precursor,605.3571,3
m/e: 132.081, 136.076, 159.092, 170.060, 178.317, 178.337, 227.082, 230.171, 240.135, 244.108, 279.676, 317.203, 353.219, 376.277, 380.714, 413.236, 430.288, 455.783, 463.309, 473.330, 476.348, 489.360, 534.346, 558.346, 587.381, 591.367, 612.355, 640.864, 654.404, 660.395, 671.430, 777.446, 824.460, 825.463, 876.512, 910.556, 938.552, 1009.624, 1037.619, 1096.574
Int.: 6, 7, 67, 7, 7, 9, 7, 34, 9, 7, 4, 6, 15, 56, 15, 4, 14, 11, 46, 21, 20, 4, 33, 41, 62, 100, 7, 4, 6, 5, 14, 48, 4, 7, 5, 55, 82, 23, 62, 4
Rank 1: [TMT6plex]-SIQLD[Dehydrated]GLVWGASK[TMT6plex]
Chance of being right: 90%
Alternative assignments: none
Monoisotopic mass: 1813.0504 Da
Precursor error: -0.5 ppm
Intensity explained: 77%
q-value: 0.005
Taxon: Homo sapiens
Observed mass: 1813.049 Da
Stretches of unproven order: D5-G6
Peak assignments: 591.367 is y4, 938.552 is b7, 159.092 is W immonium, 1037.619 is b8, 376.277 is y1, 910.556 is a7, 777.446 is y5, 463.309 is y2, 558.346 is b3, 230.171 is intact tag, 534.346 is y3, 1009.624 is a8, 380.714 is y5-NH3++, 671.430 is b4, 430.288 is b2, 825.463 is b6, 244.108 is WG internal, 654.404 is b4-NH3, 317.203 is b1, 876.512 is y6

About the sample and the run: The analysed material came from Homo sapiens. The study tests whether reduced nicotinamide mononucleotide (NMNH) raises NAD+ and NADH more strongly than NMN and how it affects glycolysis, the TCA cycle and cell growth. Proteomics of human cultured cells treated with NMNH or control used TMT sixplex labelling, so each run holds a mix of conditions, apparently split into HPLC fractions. Sample details: material: cultured cells. Proteins were subjected to digestion with trypsin. Fragment spectra were generated by HCD and measured on Orbitrap Fusion Lumos.